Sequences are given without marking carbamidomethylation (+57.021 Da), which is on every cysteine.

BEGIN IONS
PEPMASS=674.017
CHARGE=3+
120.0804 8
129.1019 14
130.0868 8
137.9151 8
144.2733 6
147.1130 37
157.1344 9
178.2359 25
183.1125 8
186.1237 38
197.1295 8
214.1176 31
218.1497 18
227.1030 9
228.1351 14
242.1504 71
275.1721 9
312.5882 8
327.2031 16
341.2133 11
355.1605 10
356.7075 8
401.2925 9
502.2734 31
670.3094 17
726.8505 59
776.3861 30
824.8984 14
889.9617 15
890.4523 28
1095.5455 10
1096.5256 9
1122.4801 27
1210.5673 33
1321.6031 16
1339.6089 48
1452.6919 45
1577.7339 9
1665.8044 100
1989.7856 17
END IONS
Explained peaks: 129.1019 -> y1-H2O, 130.0868 -> y1-NH3, 147.1130 -> y1, 186.1237 -> internal-NV-CO, 214.1176 -> internal-NV, 218.1497 -> y2, 228.1351 -> internal-LN, 242.1504 -> b3, 327.2031 -> internal-LNV, 356.7075 -> y6-H2O++, 670.3094 -> y11++, 726.8505 -> y12++, 776.3861 -> y13++, 824.8984 -> y14-NH3++, 1095.5455 -> y9, 1210.5673 -> y10, 1321.6031 -> y11-H2O, 1339.6089 -> y11, 1452.6919 -> y12, 1665.8044 -> y14
Proposed sequence: GALLNVIEDDSYRENIAK
ID confidence: 0.99
Runners-up: none found
Modifications: none; Chemical formula: C87H142N24O31; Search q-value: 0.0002; Protein: UDP-glucuronosyltransferase (LOC113499679, A0A7E5W5V2); Organism: Trichoplusia ni; Precursor neutral mass: 2019.029 Da; Order not fixed by the main ion series: G1-L3, D10-I16

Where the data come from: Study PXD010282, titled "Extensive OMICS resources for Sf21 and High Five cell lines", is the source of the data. Organisms in this study: Spodoptera frugiperda and Trichoplusia ni. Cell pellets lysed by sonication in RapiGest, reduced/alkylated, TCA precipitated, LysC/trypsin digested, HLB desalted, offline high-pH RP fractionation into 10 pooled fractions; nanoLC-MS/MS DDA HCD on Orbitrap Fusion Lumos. Recorded for this sample: strain: High Five; material: cells; extract: tryptic peptides, high pH reversed-phase prefractionated; method: MaxQuant Andromeda peak list, HCD FTMS. Digest: trypsin. Peaks come from MaxQuant's processed lists, in which most multiply charged fragments are given as 1+.